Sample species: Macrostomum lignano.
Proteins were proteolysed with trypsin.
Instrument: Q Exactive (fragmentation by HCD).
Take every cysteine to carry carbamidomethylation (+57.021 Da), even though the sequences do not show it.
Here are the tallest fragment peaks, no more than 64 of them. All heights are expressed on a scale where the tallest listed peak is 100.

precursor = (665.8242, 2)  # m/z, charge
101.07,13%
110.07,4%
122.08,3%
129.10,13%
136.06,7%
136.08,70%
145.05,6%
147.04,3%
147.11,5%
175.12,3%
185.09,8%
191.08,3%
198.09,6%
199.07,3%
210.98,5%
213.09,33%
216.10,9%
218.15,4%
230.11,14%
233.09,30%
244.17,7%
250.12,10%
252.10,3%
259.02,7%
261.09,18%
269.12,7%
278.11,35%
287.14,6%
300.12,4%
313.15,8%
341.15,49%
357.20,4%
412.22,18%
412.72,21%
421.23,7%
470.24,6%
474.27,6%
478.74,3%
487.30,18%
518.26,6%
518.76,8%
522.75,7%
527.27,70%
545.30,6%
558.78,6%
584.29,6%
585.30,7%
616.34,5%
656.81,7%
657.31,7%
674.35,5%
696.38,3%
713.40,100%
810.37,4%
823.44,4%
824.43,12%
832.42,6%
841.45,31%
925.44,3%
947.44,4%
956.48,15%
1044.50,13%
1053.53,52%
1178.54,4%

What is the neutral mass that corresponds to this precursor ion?
1329.634 Da, where the mass equals 2 times (m/z − 1.00728).

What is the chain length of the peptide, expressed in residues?
11 amino acid residues.

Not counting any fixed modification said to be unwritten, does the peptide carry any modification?
Negative.

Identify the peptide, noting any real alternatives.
{"YNPDQPESRPK": "very high, 99%"}

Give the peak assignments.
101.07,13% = Q immonium
110.07,4% = ?
122.08,3% = ?
129.10,13% = y1-H2O
136.06,7% = ?
136.08,70% = Y immonium
145.05,6% = ?
147.04,3% = ?
147.11,5% = y1
175.12,3% = ?
185.09,8% = internal PD-CO
191.08,3% = ?
198.09,6% = ?
199.07,3% = ?
210.98,5% = ?
213.09,33% = internal PD
216.10,9% = ?
218.15,4% = ?
230.11,14% = ?
233.09,30% = ?
244.17,7% = y2
250.12,10% = a2
252.10,3% = ?
259.02,7% = ?
261.09,18% = b2-NH3
269.12,7% = ?
278.11,35% = b2
287.14,6% = ?
300.12,4% = ?
313.15,8% = ?
341.15,49% = internal PDQ
357.20,4% = y6++
412.22,18% = y7-H2O++
412.72,21% = y7-NH3++
421.23,7% = y7++
470.24,6% = internal PESR
474.27,6% = ?
478.74,3% = y8++
487.30,18% = y4
518.26,6% = y9-H2O++
518.76,8% = y9-NH3++
522.75,7% = ?
527.27,70% = y9++
545.30,6% = ?
558.78,6% = ?
584.29,6% = y10++
585.30,7% = ?
616.34,5% = y5
656.81,7% = p-H2O++
657.31,7% = p-NH3++
674.35,5% = ?
696.38,3% = ?
713.40,100% = y6
810.37,4% = ?
823.44,4% = y7-H2O
824.43,12% = y7-NH3
832.42,6% = ?
841.45,31% = y7
925.44,3% = ?
947.44,4% = ?
956.48,15% = y8
1044.50,13% = ?
1053.53,52% = y9
1178.54,4% = ?

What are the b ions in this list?
b2.

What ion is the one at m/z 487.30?
Peak at m/z 487.30, assigned y4: the last 4 residues (SRPK), charge 1+.